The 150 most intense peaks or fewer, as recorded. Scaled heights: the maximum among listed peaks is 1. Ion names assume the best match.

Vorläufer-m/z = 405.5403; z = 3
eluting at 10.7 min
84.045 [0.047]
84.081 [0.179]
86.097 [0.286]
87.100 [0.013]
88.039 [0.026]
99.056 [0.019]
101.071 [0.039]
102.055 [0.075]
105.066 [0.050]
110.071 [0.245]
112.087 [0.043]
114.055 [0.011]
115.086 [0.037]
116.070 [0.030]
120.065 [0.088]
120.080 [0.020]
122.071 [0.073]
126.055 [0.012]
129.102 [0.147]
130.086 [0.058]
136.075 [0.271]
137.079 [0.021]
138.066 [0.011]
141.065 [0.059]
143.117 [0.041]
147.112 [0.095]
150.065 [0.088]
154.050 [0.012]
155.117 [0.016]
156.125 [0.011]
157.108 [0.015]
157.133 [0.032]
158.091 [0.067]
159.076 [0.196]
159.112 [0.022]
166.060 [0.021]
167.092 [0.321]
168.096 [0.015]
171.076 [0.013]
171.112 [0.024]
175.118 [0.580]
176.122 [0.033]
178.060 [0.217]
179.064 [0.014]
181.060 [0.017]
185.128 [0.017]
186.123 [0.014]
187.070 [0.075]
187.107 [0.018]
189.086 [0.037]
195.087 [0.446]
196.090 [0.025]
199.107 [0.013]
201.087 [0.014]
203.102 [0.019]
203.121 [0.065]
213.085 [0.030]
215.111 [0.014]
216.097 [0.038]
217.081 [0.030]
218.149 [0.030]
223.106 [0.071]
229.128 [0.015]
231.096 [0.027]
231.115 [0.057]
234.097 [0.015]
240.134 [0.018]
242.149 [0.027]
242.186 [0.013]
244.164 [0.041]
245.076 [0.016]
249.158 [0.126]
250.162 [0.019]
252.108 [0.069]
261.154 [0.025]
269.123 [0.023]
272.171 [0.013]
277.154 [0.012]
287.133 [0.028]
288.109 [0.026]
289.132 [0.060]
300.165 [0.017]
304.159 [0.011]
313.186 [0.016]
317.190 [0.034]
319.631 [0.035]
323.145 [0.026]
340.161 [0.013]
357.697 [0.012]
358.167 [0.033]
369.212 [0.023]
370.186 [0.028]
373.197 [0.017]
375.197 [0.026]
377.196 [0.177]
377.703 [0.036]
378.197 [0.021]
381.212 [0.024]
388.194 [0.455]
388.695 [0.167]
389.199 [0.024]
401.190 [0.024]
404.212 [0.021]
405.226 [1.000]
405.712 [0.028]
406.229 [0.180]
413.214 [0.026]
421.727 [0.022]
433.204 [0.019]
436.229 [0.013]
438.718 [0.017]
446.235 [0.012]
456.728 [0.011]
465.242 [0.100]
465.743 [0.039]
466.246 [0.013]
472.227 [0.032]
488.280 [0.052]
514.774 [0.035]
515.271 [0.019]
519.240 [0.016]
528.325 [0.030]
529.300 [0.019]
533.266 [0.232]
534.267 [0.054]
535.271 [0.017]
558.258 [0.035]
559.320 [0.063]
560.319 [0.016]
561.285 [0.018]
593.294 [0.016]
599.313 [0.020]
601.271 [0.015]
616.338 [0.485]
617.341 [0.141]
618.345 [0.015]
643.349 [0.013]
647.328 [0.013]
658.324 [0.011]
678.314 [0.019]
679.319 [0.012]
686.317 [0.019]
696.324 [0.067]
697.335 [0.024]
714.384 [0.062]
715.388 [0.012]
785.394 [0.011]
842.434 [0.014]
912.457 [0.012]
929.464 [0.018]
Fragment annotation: 147.112 = y1 +K; 244.164 = y2 +P; 528.325 = y4 +RQ; 643.349 = y5 +D; 714.384 = y6 +A; 357.697 = y6²⁺; 842.434 = y7 +Q; 421.727 = y7²⁺; 929.464 = y8 +S; 465.242 = y8²⁺; 514.774 = y9²⁺ +V; 187.070 = b2 +DA; 129.102 = y1-H2O; 130.086 = y1-NH3; 413.214 = y7-NH3²⁺; 912.457 = y8-NH3; 456.728 = y8-NH3²⁺; 88.039 = a1; 159.076 = a2; 84.045 = immonium Q-NH3; 84.081 = immonium K-NH3; 101.071 = immonium Q; 112.087 = immonium R-NH3; 465.743 = y8²⁺ isotope; 466.246 = y8²⁺ 2nd isotope; 515.271 = y9²⁺ isotope; 715.388 = y6 isotope
Top candidate: DAVSQADRQPK (high)
Theoretical neutral mass: 1213.6051 Da
Error: -5.0 ppm
Protein match: Peptidase C14 caspase domain-containing protein (NITMOv2_3180, A0A0K2GFF4)
Order not shown by the fragments: D1-A2, R8-Q9

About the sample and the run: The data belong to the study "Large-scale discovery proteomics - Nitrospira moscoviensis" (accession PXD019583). Derived from Nitrospira moscoviensis. The sample: run type: fraction series; strain: M-1; genome: NZ_CP011801.1; material: cells; medium: NOB mineral salts medium with nitrite; setting: membrane bioreactor, steady state; extract: soluble protein fraction, high pH reversed-phase fractionated; fraction: high pH fraction 1. Cleavage enzyme: trypsin. Instrument used: Q Exactive.